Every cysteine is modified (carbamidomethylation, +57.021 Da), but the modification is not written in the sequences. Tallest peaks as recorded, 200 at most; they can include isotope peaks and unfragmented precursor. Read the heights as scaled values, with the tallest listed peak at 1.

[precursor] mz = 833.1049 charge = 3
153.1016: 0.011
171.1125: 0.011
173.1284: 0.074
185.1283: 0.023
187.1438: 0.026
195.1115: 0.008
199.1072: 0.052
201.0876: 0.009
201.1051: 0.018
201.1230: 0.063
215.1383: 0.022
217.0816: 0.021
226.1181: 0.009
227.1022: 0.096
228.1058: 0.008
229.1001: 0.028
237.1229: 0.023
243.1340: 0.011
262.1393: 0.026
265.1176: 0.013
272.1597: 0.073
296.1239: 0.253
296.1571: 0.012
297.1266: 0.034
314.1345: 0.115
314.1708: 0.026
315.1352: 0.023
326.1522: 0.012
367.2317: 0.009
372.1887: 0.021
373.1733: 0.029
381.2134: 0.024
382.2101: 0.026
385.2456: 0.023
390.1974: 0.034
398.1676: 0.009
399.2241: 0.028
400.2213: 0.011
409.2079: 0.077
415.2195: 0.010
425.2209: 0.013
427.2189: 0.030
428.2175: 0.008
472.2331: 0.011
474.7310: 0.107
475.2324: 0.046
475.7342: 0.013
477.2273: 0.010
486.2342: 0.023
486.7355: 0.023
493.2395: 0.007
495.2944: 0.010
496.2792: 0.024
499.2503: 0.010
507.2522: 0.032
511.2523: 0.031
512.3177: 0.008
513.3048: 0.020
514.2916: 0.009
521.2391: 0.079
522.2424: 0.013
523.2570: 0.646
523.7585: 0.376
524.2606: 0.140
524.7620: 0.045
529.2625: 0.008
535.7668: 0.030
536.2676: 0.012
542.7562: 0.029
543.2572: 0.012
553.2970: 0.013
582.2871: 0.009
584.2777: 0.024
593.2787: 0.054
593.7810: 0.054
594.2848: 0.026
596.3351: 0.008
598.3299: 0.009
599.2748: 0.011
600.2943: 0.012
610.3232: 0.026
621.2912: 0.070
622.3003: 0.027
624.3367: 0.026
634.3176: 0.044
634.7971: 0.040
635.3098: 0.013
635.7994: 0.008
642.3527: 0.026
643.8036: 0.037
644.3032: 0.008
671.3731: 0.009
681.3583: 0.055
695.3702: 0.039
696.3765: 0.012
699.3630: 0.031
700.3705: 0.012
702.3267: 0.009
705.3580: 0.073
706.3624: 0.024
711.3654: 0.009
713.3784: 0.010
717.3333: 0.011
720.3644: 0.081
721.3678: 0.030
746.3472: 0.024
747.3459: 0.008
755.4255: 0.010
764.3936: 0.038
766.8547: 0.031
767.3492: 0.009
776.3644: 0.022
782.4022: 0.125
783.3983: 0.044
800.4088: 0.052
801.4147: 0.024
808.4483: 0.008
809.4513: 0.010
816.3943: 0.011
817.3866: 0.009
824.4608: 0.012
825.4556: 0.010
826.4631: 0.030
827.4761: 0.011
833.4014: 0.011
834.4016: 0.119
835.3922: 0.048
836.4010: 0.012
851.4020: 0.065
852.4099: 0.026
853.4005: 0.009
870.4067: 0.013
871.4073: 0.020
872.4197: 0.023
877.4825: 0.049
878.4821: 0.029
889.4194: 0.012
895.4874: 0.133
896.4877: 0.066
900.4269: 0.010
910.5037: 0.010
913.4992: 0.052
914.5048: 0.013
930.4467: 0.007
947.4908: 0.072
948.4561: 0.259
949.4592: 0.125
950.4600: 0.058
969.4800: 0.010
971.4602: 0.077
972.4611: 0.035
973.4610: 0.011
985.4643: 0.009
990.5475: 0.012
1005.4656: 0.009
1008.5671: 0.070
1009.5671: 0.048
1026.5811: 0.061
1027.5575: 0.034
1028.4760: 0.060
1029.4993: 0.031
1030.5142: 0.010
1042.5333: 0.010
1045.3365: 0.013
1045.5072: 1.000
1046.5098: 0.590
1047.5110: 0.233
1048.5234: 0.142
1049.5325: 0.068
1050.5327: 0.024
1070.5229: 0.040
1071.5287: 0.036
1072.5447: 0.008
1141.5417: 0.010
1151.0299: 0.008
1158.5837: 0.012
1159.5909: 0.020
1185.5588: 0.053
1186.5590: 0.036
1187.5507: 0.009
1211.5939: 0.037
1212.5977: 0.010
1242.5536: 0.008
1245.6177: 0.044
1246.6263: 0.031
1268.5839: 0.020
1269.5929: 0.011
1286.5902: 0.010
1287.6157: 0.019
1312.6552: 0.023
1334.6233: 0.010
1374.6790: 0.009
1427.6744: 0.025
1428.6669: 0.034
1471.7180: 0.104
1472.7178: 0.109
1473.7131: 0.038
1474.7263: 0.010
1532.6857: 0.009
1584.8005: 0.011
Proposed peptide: TVALEGGATILPESLPPMVNTSSGR [99%]
Modifications: none
Molecular formula: C107H181N29O37S
Precursor mass error: +1.4 ppm
Share of listed intensity explained: 65%
Bond coverage: 17 of 24
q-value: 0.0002
Source protein: Fis family transcriptional regulator (B9G79_11275, A0A1Z3N9I7)
Protein positions: 370-394
Observed mass: 2496.293 Da
Order not fixed by the main ion series: T1-V2, G6-A8, T21-R25
Explained peaks: int VA (171.11), a2+ (173.13), int AL (185.13), int TI-CO (187.14), int PP (195.11), int PM-CO (201.11), b2+ (201.12), int TI (215.14), int ES (217.08), int PE (227.10), int PE 13C (228.11), int PM (229.10), int LE (243.13), b3+ (272.16), int ALE-H2O (296.16), int ALE (314.17), int PPM (326.15), b4-H2O+ (367.23), b4+ (385.25), int PPMV (425.22), int LPES (427.22), y9++ (474.73), y9++ 13C (475.23), y9++ 13C2 (475.73), b5-H2O+ (496.28), y5+ (507.25), b5+ (514.29), y10++ (523.26), y10++ 13C (523.76), y10++ 13C2 (524.26), y10++ 13C3 (524.76), int PMVNT (543.26), b6-H2O+ (553.30), b7-H2O+ (610.32), y6+ (621.29), y6+ 13C (622.30), a8+ (671.37), b8-H2O+ (681.36), b8+ (699.36), b8+ 13C (700.37), y7+ (720.36), y7+ 13C (721.37), b9-H2O+ (782.40), b9-H2O+ 13C (783.40), b9+ (800.41), b9+ 13C (801.41), y8+ (851.40), y8+ 13C (852.41), b10-H2O+ (895.49), b10-H2O+ 13C (896.49), b10+ (913.50), b10+ 13C (914.50), y9-H2O+ (930.45), y9+ (948.46), y9+ 13C (949.46), y9+ 13C2 (950.46), b11-H2O+ (1008.57), b11-H2O+ 13C (1009.57), b11+ (1026.58), y10-NH3+ (1028.48), y10+ (1045.51), y10+ 13C (1046.51), y10+ 13C2 (1047.51), y10+ 13C3 (1048.52), y11+ (1158.58), y12+ (1245.62), y12+ 13C (1246.63), y13+ (1374.68), y14+ (1471.72), y14+ 13C (1472.72), y14+ 13C2 (1473.71), y14+ 13C3 (1474.73), y15+ (1584.80)
Probable second peptide in the scan: TPDERFPGAVDTYTIEALMQDK [z=3] - b2+ (199.11), y2+ (262.14), b3+ (314.13), y3+ (390.20), y4+ (521.24), b5+ (599.27), y5+ (634.32), y6+ (705.36), b6+ (746.35), y7+ (834.40), y8+ (947.49), b9+ (971.46), b10+ (1070.52), b11+ (1185.56), y10+ (1211.59), b12+ (1286.59), y12+ (1427.67)

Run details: Digested with trypsin. The method of fragmentation was HCD.